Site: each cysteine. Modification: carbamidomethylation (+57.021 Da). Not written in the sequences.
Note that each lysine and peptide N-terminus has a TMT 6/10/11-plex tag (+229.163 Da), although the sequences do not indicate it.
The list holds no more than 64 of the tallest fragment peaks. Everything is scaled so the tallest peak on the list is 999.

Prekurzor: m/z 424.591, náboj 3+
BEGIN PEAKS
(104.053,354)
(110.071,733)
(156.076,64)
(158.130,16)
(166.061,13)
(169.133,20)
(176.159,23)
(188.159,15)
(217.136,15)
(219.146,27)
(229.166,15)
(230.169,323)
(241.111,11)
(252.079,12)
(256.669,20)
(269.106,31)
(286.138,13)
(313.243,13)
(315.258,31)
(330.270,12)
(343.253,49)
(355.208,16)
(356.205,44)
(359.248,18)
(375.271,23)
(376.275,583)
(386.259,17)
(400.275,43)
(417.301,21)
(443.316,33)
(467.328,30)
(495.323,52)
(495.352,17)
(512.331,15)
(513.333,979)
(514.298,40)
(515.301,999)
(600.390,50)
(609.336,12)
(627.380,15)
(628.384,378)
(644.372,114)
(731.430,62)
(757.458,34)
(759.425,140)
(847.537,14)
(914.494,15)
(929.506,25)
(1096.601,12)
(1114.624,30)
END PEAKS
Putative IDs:
1. IGDLMHK - 0.99
Modified residues: only the fixed ones
Molecular formula: C51[13C]8H100N12[15N]2O14S
Matched intensity: 89%
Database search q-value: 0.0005
Organism: Nematostella vectensis
Measured neutral mass: 1270.751 Da
Order not fixed by the main ion series: none
Peak annotations: 515.301 [b(3)] | 513.333 [y(2)] | 110.071 [Imm-H] | 376.275 [y(1)] | 628.384 [b(4)] | 104.053 [Imm-M] | 230.169 [tag ion] | 759.425 [b(5)] | 644.372 [y(3)] | 731.430 [a(5)] | 495.323 [y(2)-H2O] | 600.390 [a(4)] | 343.253 [b(1)] | 400.275 [b(2)] | 757.458 [y(4)] | 269.106 [int MH] | 315.258 [a(1)] | 929.506 [y(6)] | 359.248 [y(1)-NH3] | 286.138 [int GDL] | 241.111 [int MH-CO]

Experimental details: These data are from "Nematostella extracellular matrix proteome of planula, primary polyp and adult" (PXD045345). The sample originates from Nematostella vectensis. The sample: material: decellularized mesoglea (extracellular matrix). Protein cleavage by trypsin. Run on Q Exactive.